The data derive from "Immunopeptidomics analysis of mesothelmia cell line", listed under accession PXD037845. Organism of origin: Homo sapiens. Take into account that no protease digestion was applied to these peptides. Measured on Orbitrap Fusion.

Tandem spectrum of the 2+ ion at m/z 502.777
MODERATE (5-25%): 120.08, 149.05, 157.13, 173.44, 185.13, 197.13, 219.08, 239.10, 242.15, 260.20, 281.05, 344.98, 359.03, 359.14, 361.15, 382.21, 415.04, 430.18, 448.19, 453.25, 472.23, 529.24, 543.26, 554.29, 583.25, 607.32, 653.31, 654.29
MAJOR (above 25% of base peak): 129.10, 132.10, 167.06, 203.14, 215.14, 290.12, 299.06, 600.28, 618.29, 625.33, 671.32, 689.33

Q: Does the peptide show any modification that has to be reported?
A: Yes: oxidation on M3.

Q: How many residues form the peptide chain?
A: A total of 11 residues.

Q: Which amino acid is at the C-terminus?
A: Leucine or isoleucine, symbol L/I.

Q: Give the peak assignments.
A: y1 +L = 132.10, y2 +A = 203.14, b3 +AAM(+15.99) = 290.12, b4 +A = 361.15, b5 +S = 448.19, b7 +LG = 618.29, b8 +A = 689.33, y2-H2O = 185.13, b5-H2O = 430.18, b6-H2O = 543.26, b7-CH4SO = 554.29, b7-H2O = 600.28, b8-CH4SO = 625.33, b8-H2O = 671.32, int LGA = 242.15

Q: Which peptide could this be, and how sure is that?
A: AAM(+15.99)ASLGALAL
Estimated confidence: 0.99